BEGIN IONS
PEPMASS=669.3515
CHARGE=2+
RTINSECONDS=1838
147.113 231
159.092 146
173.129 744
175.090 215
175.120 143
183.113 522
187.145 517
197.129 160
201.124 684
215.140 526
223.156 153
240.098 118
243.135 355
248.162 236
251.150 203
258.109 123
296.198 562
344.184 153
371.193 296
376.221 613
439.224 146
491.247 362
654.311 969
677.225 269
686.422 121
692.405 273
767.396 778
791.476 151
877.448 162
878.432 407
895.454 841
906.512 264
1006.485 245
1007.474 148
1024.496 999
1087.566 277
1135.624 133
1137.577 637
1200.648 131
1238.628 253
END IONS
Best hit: VTLEQLYN(deam)GATK
Reliability: 0.99
Other possibilities: none
Modifications: deamidation on N8
Elemental formula: C59H96N14O21
Theoretical neutral mass: 1336.6874 Da
Residues the ladder does not order: G9-A10
Ions assigned:
147.113: y1+
173.129: a2+
183.113: b2-H2O+
187.145: int(TL-CO)
197.129: int(TL-H2O)
201.124: b2+
215.140: int(TL)
240.098: int(EQ-H2O)
243.135: int(LE)
248.162: y2+
258.109: int(EQ)
296.198: b3-H2O+
344.184: int(TLE)
371.193: int(LEQ)
376.221: y4+
439.224: y8-H2O++
491.247: y5+
654.311: y6+
767.396: y7+
877.448: y8-H2O+
878.432: y8-NH3+
895.454: y8+
1006.485: y9-H2O+
1007.474: y9-NH3+
1024.496: y9+
1137.577: y10+
1238.628: y11+

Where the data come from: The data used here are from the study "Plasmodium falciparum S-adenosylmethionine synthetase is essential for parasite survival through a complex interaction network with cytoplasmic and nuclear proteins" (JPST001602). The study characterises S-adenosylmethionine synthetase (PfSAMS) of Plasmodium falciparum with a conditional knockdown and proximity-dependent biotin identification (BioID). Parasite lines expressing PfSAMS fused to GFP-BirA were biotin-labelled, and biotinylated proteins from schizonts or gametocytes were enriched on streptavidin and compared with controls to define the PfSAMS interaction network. Sample conditions: organism: Plasmodium falciparum; strain: NF54; extract: streptavidin pull-down of biotinylated proteins; method: nanoLC-MS/MS Orbitrap Exploris 480 DDA positive mode. Digestion protease: trypsin. Method used for fragmentation: HCD.